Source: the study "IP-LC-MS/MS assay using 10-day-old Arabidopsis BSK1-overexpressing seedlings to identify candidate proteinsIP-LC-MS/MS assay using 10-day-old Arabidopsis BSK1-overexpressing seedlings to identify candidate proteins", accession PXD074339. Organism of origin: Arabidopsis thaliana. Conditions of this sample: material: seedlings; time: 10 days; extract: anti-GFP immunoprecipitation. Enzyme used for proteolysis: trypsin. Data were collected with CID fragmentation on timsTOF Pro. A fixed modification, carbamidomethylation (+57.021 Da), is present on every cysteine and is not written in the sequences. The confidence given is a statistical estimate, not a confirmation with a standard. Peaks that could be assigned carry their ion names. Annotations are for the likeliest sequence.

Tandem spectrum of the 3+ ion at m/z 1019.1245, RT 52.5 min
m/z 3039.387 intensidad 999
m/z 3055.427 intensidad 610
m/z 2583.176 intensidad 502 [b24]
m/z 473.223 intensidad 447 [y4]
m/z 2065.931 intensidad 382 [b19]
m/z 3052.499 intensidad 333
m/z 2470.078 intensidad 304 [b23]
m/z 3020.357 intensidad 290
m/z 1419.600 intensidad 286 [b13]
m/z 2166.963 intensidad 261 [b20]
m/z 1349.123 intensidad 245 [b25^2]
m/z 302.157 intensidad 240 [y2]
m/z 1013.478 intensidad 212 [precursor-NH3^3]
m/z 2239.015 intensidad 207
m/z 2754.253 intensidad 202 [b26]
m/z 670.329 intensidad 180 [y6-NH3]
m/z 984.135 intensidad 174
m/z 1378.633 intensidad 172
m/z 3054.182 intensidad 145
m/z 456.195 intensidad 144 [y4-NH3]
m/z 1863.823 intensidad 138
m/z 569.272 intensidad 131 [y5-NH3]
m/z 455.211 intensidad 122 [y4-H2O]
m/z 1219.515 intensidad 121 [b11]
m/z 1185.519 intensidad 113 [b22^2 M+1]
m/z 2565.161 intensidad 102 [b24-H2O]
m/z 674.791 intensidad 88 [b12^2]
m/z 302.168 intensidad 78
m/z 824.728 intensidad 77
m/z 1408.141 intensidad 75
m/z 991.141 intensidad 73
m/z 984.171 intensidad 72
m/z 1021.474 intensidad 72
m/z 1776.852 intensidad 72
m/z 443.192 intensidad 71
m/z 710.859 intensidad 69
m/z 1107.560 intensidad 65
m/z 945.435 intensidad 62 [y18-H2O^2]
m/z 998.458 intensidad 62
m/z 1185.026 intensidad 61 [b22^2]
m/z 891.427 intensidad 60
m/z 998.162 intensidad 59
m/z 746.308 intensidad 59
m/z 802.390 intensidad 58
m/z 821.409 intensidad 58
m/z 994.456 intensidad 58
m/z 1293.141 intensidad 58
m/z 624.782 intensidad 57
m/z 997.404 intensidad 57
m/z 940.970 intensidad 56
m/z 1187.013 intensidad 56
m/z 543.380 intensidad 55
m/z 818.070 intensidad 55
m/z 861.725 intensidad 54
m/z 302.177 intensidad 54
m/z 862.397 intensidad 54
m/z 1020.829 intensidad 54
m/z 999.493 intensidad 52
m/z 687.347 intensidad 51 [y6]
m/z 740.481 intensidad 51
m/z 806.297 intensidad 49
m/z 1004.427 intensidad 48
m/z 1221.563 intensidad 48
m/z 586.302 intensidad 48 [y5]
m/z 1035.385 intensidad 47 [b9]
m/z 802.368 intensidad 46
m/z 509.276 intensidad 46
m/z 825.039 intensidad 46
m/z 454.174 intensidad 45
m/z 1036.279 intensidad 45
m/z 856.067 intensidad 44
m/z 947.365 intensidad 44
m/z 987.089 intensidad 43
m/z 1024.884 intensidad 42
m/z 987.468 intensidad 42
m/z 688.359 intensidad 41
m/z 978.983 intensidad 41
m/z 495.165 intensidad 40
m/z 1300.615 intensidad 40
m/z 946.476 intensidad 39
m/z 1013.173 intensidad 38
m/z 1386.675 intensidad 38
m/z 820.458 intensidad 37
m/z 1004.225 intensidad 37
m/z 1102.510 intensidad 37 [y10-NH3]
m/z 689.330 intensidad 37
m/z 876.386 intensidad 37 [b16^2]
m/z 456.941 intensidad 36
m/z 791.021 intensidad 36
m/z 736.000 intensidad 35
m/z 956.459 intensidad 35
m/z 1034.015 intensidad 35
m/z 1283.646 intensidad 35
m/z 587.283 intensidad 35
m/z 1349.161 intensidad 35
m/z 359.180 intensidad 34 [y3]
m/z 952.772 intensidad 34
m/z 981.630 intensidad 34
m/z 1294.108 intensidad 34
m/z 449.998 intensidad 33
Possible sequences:
#1 HMNADTDYSIAEAAFNKGETAMTINGPW (0.90)
Modifications: none | Molecular formula: C132H195N35O45S2 | Monoisotopic mass: 3054.3488 Da | Bond coverage: 12 of 27 | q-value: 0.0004 | Protein: Maltose/maltodextrin-binding periplasmic protein (malE, P0AEX9) | Position in protein: 229-256 | Observed mass: 3054.352 Da | Order taken from the database: H1-S9, I10-A11, A14-N16, K17-E19, A21-M22, P27-W28